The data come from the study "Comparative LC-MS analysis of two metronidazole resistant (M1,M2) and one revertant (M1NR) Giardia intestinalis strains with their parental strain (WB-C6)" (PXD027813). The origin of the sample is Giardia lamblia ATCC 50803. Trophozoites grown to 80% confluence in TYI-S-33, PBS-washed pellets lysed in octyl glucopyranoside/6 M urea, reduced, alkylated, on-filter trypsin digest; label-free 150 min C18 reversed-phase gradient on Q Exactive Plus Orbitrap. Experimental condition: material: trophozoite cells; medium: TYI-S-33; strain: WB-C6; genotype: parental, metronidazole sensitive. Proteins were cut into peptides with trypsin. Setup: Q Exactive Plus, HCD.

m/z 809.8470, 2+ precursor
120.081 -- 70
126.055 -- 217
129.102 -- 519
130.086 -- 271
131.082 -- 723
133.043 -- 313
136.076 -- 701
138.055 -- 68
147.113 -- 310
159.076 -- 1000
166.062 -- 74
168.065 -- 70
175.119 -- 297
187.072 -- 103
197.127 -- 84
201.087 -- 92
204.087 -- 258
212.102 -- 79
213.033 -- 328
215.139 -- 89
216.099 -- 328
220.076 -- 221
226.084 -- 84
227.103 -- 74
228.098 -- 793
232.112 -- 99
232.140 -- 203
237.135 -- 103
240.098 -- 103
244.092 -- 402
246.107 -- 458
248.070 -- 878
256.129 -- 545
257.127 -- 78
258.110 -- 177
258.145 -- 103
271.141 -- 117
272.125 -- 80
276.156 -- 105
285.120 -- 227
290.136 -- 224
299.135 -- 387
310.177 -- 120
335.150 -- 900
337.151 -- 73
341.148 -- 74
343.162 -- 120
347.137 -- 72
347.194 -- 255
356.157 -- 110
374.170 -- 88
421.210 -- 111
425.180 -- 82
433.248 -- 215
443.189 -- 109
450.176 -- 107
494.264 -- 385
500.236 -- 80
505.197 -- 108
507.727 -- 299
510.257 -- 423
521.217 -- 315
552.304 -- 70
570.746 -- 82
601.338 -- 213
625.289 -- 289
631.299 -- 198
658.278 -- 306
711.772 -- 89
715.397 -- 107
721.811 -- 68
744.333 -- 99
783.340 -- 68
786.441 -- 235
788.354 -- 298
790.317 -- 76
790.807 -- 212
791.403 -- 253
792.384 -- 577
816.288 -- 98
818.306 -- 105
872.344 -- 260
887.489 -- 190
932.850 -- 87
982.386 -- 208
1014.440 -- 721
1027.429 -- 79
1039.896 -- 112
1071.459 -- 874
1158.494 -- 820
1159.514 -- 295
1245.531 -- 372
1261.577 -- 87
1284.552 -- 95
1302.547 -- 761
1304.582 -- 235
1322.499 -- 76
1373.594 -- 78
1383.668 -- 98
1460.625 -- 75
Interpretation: SASAGSSGPEYDYAEK
Confidence in the match: almost certain, 99%
Cleavages seen: 13 of 15
Organism: Giardia intestinalis
Precursor neutral mass: 1617.679 Da
Peak annotations: 159.076 b2+, 1071.459 y9+, 1158.494 y10+, 228.098 b3-H2O+, 1302.547 y12+, 131.082 a2+, 1014.440 y8+, 136.076 imm(Y), 129.102 y1-H2O+, 246.107 b3+, 510.257 y4+, 299.135 b4-H2O+, 1245.531 y11+, 216.099 int SAG, 147.113 y1+, 507.727 y8++, 788.354 y6+, 625.289 y5+, 130.086 y1-NH3+, 347.194 y3+, 356.157 b5-H2O+, 443.189 b6-H2O+, 505.197 int PEYD, 276.156 y2+, 258.145 y2-H2O+, 1284.552 y12-H2O+, 201.087 int AE, 374.170 b5+, 570.746 y10-H2O++, 1373.594 y13+, 1460.625 y14+, 227.103 int PE, 721.811 y14-H2O++